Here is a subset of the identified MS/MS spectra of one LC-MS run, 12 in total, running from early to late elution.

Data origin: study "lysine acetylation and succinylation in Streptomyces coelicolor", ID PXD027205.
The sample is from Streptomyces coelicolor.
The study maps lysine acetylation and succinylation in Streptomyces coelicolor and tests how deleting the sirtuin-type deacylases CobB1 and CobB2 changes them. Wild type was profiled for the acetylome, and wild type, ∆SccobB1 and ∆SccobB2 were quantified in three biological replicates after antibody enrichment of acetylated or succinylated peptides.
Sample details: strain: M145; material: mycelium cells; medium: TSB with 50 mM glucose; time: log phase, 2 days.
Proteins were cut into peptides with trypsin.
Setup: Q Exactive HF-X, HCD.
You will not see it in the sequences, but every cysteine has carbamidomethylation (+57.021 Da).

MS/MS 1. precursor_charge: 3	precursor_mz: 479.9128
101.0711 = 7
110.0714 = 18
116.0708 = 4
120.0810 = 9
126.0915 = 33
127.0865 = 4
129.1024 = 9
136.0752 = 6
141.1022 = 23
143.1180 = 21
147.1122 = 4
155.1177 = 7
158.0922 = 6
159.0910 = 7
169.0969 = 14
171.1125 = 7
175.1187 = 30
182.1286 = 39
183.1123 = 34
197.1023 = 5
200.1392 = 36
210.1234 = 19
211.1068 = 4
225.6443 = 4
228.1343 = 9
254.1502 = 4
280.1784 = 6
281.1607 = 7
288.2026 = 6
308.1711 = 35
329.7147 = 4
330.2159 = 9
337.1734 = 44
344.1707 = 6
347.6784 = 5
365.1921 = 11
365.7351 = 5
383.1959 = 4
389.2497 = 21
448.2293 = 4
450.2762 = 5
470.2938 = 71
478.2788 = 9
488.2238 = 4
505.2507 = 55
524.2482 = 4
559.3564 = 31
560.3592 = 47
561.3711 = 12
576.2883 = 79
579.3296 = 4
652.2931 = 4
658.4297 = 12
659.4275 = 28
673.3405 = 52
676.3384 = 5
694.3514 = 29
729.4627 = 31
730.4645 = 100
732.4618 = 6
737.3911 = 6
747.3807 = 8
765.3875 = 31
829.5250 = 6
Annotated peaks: 175.1187 = y1, 448.2293 = y3, 505.2507 = y4, 576.2883 = y5, 673.3405 = y6, 337.1734 = y6 2+, 308.1711 = b2, 365.1921 = b3, 478.2788 = b4, 579.3296 = b5, 694.3514 = b6, 347.6784 = b6 2+, 765.3875 = b7, 383.1959 = b7 2+, 158.0922 = y1-NH3, 344.1707 = y2-NH3, 488.2238 = y4-NH3, 281.1607 = b5-H2O 2+, 676.3384 = b6-H2O, 747.3807 = b7-H2O, 143.1180 = a1, 280.1784 = a2, 737.3911 = a7, 141.1022 = internal-AP-CO, 169.0969 = internal-AP, 171.1125 = internal-GL, 110.0714 = imm H, 126.0915 = imm K(ac)-NH3, 159.0910 = imm W
Sequence: K(+42.01)HGLTDAPAGSWR
Assignment confidence: confident, 99%
Competing matches: none close

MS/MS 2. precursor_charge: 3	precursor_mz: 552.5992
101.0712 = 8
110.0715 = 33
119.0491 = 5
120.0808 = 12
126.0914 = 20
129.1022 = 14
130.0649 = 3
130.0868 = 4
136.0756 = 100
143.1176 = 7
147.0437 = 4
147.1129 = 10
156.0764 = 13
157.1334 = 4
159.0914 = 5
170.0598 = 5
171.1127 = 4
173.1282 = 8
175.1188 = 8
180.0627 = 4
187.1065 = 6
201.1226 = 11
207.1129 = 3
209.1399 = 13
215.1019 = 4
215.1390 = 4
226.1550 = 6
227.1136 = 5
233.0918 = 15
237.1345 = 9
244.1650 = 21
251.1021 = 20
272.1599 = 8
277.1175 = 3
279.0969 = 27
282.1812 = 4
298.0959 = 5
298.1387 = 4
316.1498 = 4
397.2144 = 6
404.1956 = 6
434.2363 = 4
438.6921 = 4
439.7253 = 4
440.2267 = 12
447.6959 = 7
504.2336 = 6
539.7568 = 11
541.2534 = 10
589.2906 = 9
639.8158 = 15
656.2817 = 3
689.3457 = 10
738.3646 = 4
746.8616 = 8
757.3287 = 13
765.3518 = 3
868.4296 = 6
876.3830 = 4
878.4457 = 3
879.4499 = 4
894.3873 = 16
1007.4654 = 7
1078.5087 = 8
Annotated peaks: 147.1129 = y1, 244.1650 = y2, 404.1956 = y3, 541.2534 = y4, 656.2817 = y5, 757.3287 = y6, 894.3873 = y7, 447.6959 = y7 2+, 1007.4654 = y8, 504.2336 = y8 2+, 1078.5087 = y9, 539.7568 = y9 2+, 589.2906 = y10 2+, 639.8158 = y11 2+, 689.3457 = y12 2+, 746.8616 = y13 2+, 279.0969 = b2, 129.1022 = y1-H2O, 130.0868 = y1-NH3, 226.1550 = y2-H2O, 876.3830 = y7-H2O, 438.6921 = y7-H2O 2+, 251.1021 = a2, 143.1176 = internal-VA-CO, 171.1127 = internal-VA, 173.1282 = internal-VT-CO, 187.1065 = internal-DV-CO, 201.1226 = internal-VT, 215.1019 = internal-DV, 272.1599 = internal-TVA, 298.0959 = internal-HC, 298.1387 = internal-DVT-H2O, 316.1498 = internal-DVT, 110.0715 = imm H, 136.0756 = imm Y
Sequence: YDVTVALHTDHCPK
Assignment confidence: confident, 99%
Competing matches: none close

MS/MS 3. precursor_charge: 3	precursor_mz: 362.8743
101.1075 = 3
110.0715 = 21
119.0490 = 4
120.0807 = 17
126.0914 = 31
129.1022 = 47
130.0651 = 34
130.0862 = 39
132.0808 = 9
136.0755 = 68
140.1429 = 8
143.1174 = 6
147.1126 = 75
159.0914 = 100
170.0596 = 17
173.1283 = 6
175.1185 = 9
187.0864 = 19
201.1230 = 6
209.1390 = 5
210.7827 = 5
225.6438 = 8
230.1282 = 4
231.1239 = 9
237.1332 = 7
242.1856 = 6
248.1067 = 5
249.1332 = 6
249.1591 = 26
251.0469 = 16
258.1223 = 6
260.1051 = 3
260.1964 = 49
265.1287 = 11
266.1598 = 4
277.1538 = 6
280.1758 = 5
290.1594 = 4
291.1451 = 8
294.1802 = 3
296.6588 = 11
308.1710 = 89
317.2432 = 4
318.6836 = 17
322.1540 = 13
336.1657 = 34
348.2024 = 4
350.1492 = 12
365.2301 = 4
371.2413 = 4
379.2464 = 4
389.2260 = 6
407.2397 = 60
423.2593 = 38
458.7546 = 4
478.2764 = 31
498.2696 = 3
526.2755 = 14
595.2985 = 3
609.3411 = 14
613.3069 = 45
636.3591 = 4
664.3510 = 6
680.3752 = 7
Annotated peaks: 147.1126 = y1, 260.1964 = y2, 423.2593 = y3, 609.3411 = y4, 680.3752 = y5, 458.7546 = y7 2+, 308.1710 = b2, 407.2397 = b3, 478.2764 = b4, 664.3510 = b5, 129.1022 = y1-H2O, 130.0862 = y1-NH3, 242.1856 = y2-H2O, 296.6588 = y4-NH3 2+, 290.1594 = b2-H2O, 291.1451 = b2-NH3, 389.2260 = b3-H2O, 143.1174 = a1, 280.1758 = a2, 379.2464 = a3, 636.3591 = a5, 209.1390 = internal-HV-CO, 230.1282 = internal-AW-CO, 237.1332 = internal-HV, 249.1591 = internal-YL-CO, 258.1223 = internal-AW, 277.1538 = internal-YL, 322.1540 = internal-WY-CO, 350.1492 = internal-WY, 101.1075 = imm K, 110.0715 = imm H, 126.0914 = imm K(ac)-NH3, 136.0755 = imm Y, 159.0914 = imm W
Sequence: K(+42.01)HVAWYLK
Assignment confidence: confident, 99%
Competing matches: none close

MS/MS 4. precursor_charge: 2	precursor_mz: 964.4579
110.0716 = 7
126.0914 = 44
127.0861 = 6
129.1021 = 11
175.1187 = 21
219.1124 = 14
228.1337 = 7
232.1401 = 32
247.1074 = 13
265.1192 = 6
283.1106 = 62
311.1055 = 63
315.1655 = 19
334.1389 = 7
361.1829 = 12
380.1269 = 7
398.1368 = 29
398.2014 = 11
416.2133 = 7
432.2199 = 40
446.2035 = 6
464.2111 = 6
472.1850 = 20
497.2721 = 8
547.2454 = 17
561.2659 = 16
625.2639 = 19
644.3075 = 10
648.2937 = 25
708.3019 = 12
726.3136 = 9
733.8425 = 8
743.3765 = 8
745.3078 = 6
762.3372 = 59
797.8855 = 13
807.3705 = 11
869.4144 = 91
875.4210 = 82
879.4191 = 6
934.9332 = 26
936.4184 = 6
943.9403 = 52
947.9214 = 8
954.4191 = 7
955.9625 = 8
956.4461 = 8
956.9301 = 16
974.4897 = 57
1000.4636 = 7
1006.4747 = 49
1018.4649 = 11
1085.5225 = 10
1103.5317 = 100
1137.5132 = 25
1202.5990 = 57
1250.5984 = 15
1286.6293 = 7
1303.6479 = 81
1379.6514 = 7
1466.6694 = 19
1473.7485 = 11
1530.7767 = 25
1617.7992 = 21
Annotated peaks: 175.1187 = y1, 232.1401 = y2, 361.1829 = y3, 432.2199 = y4, 547.2454 = y5, 648.2937 = y6, 762.3372 = y7, 875.4210 = y8, 974.4897 = y9, 1103.5317 = y10, 1202.5990 = y11, 1303.6479 = y12, 1473.7485 = y13, 1530.7767 = y14, 1617.7992 = y15, 311.1055 = b2, 398.1368 = b3, 625.2639 = b5, 726.3136 = b6, 954.4191 = b8, 745.3078 = y7-NH3, 1085.5225 = y10-H2O, 1286.6293 = y12-NH3, 247.1074 = b2-CH4SO, 334.1389 = b3-CH4SO, 380.1269 = b3-H2O, 561.2659 = b5-CH4SO, 708.3019 = b6-H2O, 807.3705 = b7-H2O, 936.4184 = b8-H2O, 283.1106 = a2, 228.1337 = internal-GK(+42.01), 315.1655 = internal-SGK(+42.01), 416.2133 = internal-SGK(+42.01)T, 126.0914 = imm K(ac)-NH3
Sequence: M(+15.99)YSGK(+42.01)TVEVLNTDAEGR
Assignment confidence: confident, 99%
Competing matches: none close

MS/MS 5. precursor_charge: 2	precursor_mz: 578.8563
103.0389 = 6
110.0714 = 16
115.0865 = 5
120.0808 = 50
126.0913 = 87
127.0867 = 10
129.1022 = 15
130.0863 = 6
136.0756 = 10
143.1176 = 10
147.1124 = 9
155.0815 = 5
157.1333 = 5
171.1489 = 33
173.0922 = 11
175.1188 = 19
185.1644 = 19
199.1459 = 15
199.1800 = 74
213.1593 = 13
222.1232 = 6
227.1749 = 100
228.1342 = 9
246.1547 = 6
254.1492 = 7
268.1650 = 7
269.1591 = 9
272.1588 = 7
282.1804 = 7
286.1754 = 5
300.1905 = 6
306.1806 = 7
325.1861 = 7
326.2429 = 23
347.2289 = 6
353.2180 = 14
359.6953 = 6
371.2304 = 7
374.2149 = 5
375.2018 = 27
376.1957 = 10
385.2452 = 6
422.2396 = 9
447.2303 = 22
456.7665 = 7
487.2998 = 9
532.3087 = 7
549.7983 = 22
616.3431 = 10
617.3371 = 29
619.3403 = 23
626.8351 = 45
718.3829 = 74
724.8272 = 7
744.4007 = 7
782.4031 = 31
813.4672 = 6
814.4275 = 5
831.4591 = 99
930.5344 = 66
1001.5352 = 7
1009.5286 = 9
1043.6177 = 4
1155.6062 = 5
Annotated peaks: 175.1188 = y1, 376.1957 = y3, 447.2303 = y4, 617.3371 = y5, 718.3829 = y6, 359.6953 = y6 2+, 831.4591 = y7, 930.5344 = y8, 1043.6177 = y9, 227.1749 = b2, 326.2429 = b3, 456.7665 = y8-H2O 2+, 347.2289 = b6-NH3 2+, 199.1800 = a2, 185.1644 = internal-LV-CO, 213.1593 = internal-LV, 254.1492 = internal-TK(+42.01)-H2O, 272.1588 = internal-TK(+42.01), 385.2452 = internal-LTK(+42.01), 126.0913 = imm K(ac)-NH3, 143.1176 = imm K(ac)
Sequence: LLVLTK(+42.01)ANSR
Assignment confidence: confident, 99%
Competing matches: none close

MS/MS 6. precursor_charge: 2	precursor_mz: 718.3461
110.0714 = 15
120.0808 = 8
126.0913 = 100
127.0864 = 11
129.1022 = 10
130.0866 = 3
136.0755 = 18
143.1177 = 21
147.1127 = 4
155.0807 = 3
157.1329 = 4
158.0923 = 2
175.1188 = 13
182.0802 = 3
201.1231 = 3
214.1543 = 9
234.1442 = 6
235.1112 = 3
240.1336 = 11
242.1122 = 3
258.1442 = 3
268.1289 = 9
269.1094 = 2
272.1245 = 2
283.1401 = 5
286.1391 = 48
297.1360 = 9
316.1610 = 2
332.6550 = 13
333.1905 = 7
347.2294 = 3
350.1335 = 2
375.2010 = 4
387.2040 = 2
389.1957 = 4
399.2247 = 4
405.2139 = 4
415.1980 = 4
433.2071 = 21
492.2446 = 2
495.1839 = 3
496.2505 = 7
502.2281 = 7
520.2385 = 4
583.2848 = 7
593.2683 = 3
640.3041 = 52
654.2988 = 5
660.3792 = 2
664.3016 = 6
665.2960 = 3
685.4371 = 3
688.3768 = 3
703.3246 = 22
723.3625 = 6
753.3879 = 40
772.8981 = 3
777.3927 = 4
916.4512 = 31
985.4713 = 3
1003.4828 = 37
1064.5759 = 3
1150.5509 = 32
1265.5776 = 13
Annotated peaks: 175.1188 = y1, 333.1905 = y3, 496.2505 = y4, 583.2848 = y5, 640.3041 = y6, 753.3879 = y7, 916.4512 = y8, 1003.4828 = y9, 1150.5509 = y10, 1265.5776 = y11, 286.1391 = b2, 433.2071 = b3, 520.2385 = b4, 158.0923 = y1-NH3, 316.1610 = y3-NH3, 985.4713 = y9-H2O, 268.1289 = b2-H2O, 269.1094 = b2-NH3, 415.1980 = b3-H2O, 502.2281 = b4-H2O, 665.2960 = b5-H2O, 143.1177 = a1, 258.1442 = a2, 405.2139 = a3, 492.2446 = a4, 350.1335 = internal-DFS, 120.0808 = imm F, 126.0913 = imm K(ac)-NH3, 136.0755 = imm Y
Sequence: K(+42.01)DFSYLGSYGTR
Assignment confidence: confident, 99%
Competing matches: none close

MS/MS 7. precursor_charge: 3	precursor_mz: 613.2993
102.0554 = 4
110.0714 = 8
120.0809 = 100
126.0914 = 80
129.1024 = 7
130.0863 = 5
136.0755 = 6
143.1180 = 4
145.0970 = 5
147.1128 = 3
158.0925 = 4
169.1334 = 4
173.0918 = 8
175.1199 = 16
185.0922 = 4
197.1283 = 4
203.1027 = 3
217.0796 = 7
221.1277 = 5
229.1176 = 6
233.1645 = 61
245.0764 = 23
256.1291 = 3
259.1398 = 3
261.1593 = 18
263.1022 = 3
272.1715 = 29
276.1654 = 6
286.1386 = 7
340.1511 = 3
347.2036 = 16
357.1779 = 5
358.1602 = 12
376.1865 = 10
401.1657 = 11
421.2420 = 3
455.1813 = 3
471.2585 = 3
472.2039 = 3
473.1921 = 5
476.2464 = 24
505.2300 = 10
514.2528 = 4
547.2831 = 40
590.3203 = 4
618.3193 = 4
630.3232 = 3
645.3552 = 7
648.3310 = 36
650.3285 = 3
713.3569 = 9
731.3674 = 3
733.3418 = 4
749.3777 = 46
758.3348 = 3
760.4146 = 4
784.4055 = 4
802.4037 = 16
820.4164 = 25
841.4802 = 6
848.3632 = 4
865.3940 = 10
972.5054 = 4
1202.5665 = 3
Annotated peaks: 175.1199 = y1, 276.1654 = y2, 347.2036 = y3, 476.2464 = y4, 547.2831 = y5, 648.3310 = y6, 749.3777 = y7, 820.4164 = y8, 261.1593 = b2, 376.1865 = b3, 505.2300 = b4, 618.3193 = b5, 733.3418 = b6, 848.3632 = b7, 158.0925 = y1-NH3, 259.1398 = y2-NH3, 630.3232 = y6-H2O, 731.3674 = y7-H2O, 802.4037 = y8-H2O, 972.5054 = y9-H2O, 1202.5665 = y11-H2O, 233.1645 = a2, 590.3203 = a5, 145.0970 = internal-AT-CO, 173.0918 = internal-AT, 185.0922 = internal-TT-H2O, 203.1027 = internal-TT, 217.0796 = internal-DE-CO, 229.1176 = internal-LD, 245.0764 = internal-DE, 286.1386 = internal-DK(+42.01), 340.1511 = internal-LDE-H2O, 357.1779 = internal-DK(+42.01)A, 358.1602 = internal-LDE, 401.1657 = internal-DDK(+42.01), 472.2039 = internal-DDK(+42.01)A, 514.2528 = internal-LDDK(+42.01), 102.0554 = imm E, 120.0809 = imm F, 126.0914 = imm K(ac)-NH3, 143.1180 = imm K(ac)
Sequence: FLDELDDK(+42.01)ATTAEATR
Assignment confidence: confident, 99%
Competing matches: none close

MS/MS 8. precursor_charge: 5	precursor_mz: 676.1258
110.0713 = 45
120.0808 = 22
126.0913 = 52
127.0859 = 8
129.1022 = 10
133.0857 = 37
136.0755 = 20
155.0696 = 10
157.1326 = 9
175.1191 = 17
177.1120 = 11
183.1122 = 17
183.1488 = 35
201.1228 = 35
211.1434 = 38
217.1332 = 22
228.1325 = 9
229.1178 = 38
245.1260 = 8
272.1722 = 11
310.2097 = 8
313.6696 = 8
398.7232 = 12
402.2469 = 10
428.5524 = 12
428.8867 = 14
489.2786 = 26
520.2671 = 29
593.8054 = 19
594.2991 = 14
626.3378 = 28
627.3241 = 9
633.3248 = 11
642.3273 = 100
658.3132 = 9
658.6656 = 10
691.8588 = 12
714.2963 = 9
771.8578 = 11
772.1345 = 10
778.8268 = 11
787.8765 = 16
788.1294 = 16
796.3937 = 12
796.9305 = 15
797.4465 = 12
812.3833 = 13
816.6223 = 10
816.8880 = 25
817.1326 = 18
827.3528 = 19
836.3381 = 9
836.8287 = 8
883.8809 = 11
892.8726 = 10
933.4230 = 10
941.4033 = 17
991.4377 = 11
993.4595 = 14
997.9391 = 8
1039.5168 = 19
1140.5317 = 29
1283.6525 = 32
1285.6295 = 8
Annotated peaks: 175.1191 = y1, 402.2469 = y4, 489.2786 = y5, 626.3378 = y6, 313.6696 = y6 2+, 398.7232 = y7 2+, 1039.5168 = y10, 520.2671 = y10 2+, 593.8054 = y11 2+, 1283.6525 = y12, 642.3273 = y12 2+, 428.5524 = y12 3+, 691.8588 = y13 2+, 796.9305 = y15 2+, 658.6656 = y18 3+, 229.1178 = b2, 892.8726 = b16 2+, 941.4033 = b17 2+, 997.9391 = b18 2+, 633.3248 = y12-H2O 2+, 883.8809 = b16-H2O 2+, 201.1228 = a2, 183.1488 = internal-PI-CO, 211.1434 = internal-PI, 217.1332 = internal-PF-CO, 228.1325 = internal-GLG, 245.1260 = internal-PF, 310.2097 = internal-PIV, 110.0713 = imm H, 120.0808 = imm F, 126.0913 = imm K(ac)-NH3, 428.8867 = y12 3+ iso1
Sequence: IDTGM(+15.99)FHVNDGTVHDEPIVPFGGEK(+42.01)HSGLGR
Assignment confidence: probable, 90%
Competing matches: none close

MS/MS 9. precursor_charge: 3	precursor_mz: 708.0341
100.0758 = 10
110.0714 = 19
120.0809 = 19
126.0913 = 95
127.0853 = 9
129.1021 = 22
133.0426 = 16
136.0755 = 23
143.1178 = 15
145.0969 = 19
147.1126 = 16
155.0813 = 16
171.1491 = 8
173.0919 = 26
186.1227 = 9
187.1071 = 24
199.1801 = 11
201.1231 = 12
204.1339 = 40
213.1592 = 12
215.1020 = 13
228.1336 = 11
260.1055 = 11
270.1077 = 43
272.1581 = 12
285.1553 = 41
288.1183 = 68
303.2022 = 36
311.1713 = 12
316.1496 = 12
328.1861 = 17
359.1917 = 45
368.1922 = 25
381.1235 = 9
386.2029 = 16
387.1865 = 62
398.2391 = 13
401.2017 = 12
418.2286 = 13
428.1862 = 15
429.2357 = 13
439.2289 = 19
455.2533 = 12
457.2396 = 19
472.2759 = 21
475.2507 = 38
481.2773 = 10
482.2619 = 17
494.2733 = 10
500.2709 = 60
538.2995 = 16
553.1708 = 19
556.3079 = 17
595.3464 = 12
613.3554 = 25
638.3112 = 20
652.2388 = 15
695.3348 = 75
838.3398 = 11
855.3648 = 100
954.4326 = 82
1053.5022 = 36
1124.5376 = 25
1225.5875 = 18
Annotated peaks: 147.1126 = y1, 204.1339 = y2, 303.2022 = y3, 418.2286 = y4, 475.2507 = y5, 638.3112 = y6, 695.3348 = y7, 855.3648 = y8, 428.1862 = y8 2+, 954.4326 = y9, 1053.5022 = y10, 1124.5376 = y11, 1225.5875 = y12, 173.0919 = b2, 288.1183 = b3, 387.1865 = b4, 500.2709 = b5, 613.3554 = b6, 129.1021 = y1-H2O, 186.1227 = y2-H2O, 187.1071 = y2-NH3, 401.2017 = y4-NH3, 457.2396 = y5-H2O, 838.3398 = y8-NH3, 155.0813 = b2-H2O, 270.1077 = b3-H2O, 482.2619 = b5-H2O, 595.3464 = b6-H2O, 145.0969 = a2, 359.1917 = a4, 472.2759 = a5, 213.1592 = internal-VL, 215.1020 = internal-DV, 228.1336 = internal-GK(+42.01), 260.1055 = internal-VC, 272.1581 = internal-K(+42.01)T, 285.1553 = internal-GGK(+42.01), 316.1496 = internal-TDV, 328.1861 = internal-DVL, 381.1235 = internal-CGY, 386.2029 = internal-GGK(+42.01)T, 398.2391 = internal-IGGK(+42.01), 429.2357 = internal-TDVL, 126.0913 = imm K(ac)-NH3, 133.0426 = imm C(cam), 136.0755 = imm Y, 143.1178 = imm K(ac)
Sequence: ATDVLIGGK(+42.01)TAVVCGYGDVGK
Assignment confidence: confident, 99%
Competing matches: none close

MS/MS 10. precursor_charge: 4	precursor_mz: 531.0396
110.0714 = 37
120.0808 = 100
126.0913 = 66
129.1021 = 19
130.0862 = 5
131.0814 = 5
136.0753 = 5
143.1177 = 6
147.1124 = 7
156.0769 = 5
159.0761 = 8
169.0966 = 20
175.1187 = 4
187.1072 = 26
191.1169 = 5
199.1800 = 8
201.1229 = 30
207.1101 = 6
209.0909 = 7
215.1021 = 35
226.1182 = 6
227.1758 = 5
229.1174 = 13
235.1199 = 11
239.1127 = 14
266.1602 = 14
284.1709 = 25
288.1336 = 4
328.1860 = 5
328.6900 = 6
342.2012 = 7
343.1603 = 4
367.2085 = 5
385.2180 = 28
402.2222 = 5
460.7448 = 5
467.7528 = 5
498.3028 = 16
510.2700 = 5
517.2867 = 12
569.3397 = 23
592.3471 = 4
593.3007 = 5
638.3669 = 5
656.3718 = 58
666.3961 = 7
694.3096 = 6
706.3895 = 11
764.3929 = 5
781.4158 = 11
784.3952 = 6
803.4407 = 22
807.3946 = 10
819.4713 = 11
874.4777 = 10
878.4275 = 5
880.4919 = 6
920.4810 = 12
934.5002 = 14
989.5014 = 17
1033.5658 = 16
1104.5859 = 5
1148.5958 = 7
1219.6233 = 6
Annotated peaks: 147.1124 = y1, 284.1709 = y2, 385.2180 = y3, 498.3028 = y4, 569.3397 = y5, 656.3718 = y6, 328.6900 = y6 2+, 803.4407 = y7, 402.2222 = y7 2+, 874.4777 = y8, 989.5014 = y9, 784.3952 = y14 2+, 215.1021 = b2, 328.1860 = b3, 1033.5658 = b9, 517.2867 = b9 2+, 129.1021 = y1-H2O, 130.0862 = y1-NH3, 266.1602 = y2-H2O, 367.2085 = y3-H2O, 638.3669 = y6-H2O, 187.1072 = a2, 131.0814 = internal-SA-CO, 159.0761 = internal-SA, 199.1800 = internal-IL-CO, 201.1229 = internal-DI-CO, 227.1758 = internal-IL, 229.1174 = internal-DI, 239.1127 = internal-TH, 342.2012 = internal-DIL, 343.1603 = internal-GDK(+42.01), 110.0714 = imm H, 120.0808 = imm F, 126.0913 = imm K(ac)-NH3, 143.1177 = imm K(ac)
Sequence: VDILLHGDK(+42.01)VDAFSAITHK
Assignment confidence: confident, 99%
Competing matches: none close

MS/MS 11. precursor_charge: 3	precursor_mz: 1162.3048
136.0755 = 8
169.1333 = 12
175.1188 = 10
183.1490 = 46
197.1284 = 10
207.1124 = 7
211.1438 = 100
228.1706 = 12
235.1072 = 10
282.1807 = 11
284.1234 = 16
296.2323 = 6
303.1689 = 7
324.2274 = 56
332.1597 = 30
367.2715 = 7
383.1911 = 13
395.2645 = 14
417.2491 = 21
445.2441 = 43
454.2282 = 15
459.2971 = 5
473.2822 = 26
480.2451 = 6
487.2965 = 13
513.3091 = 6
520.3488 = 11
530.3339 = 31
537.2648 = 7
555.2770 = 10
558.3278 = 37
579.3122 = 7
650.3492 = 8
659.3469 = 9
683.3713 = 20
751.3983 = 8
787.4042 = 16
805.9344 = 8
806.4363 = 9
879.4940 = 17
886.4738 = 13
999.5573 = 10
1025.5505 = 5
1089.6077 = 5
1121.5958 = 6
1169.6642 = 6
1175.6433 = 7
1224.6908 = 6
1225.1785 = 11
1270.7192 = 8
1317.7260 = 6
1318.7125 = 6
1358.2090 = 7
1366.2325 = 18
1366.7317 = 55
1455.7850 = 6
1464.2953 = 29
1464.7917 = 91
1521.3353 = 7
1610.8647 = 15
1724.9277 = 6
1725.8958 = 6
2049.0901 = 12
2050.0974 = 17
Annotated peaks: 175.1188 = y1, 473.2822 = y4, 659.3469 = y6, 787.4042 = y7, 886.4738 = y8, 999.5573 = y9, 1169.6642 = y10, 1270.7192 = y11, 1610.8647 = y14, 805.9344 = y14 2+, 2049.0901 = y18, 1366.2325 = y25 2+, 1464.2953 = y27 2+, 235.1072 = b2, 332.1597 = b3, 445.2441 = b4, 558.3278 = b5, 1455.7850 = y27-NH3 2+, 207.1124 = a2, 417.2491 = a4, 530.3339 = a5, 282.1807 = internal-APL, 284.1234 = internal-PAD, 324.2274 = internal-PLL, 383.1911 = internal-VPAD, 395.2645 = internal-APLL, 454.2282 = internal-PADVA, 480.2451 = internal-PVPAD, 520.3488 = internal-PLLPV, 555.2770 = internal-PADVAT, 579.3122 = internal-PVPADV, 136.0755 = imm Y, 806.4363 = y14 2+ iso1, 1366.7317 = y25 2+ iso1, 1464.7917 = y27 2+ iso1, 2050.0974 = y18 iso1
Sequence: YAPLLPVPADVATKPNINPGWTK(+42.01)LVQADNLAR
Assignment confidence: confident, 99%
Competing matches: none close

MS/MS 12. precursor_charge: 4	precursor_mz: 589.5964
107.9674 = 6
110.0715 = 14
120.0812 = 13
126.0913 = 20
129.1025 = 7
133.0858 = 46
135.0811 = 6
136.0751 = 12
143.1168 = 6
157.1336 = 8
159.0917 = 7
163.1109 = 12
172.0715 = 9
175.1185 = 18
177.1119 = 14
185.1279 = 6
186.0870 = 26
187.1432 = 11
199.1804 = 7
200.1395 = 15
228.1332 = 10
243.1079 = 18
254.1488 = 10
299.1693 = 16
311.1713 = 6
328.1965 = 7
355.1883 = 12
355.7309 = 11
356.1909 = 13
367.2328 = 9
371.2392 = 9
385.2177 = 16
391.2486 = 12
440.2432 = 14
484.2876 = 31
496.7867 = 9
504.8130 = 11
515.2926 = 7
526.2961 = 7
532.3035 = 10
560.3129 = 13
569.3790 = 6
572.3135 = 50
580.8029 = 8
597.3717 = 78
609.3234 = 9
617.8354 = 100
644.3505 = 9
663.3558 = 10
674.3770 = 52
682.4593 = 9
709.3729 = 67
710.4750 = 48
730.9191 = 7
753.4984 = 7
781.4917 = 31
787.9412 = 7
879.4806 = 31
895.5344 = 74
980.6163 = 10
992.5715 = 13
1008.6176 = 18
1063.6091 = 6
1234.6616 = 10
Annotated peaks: 175.1185 = y1, 371.2392 = y3, 515.2926 = y5, 572.3135 = y6, 709.3729 = y7, 355.1883 = y7 2+, 879.4806 = y8, 440.2432 = y8 2+, 496.7867 = y9 2+, 532.3035 = y10 2+, 1234.6616 = y12, 617.8354 = y12 2+, 674.3770 = y13 2+, 730.9191 = y14 2+, 787.9412 = y15 2+, 385.2177 = b3, 484.2876 = b4, 597.3717 = b5, 355.7309 = b6 2+, 781.4917 = b7, 391.2486 = b7 2+, 895.5344 = b8, 1008.6176 = b9, 504.8130 = b9 2+, 609.3234 = y12-NH3 2+, 569.3790 = a5, 753.4984 = a7, 157.1336 = internal-LA-CO, 172.0715 = internal-GN, 185.1279 = internal-LA, 186.0870 = internal-AN, 200.1395 = internal-NL-CO, 228.1332 = internal-NL, 243.1079 = internal-GNA, 299.1693 = internal-LAN, 356.1909 = internal-IGNA, 110.0715 = imm H, 126.0913 = imm K(ac)-NH3, 143.1168 = imm K(ac)
Sequence: RLDVILANLIGNALK(+42.01)HGGSPVR
Assignment confidence: confident, 99%
Competing matches: none close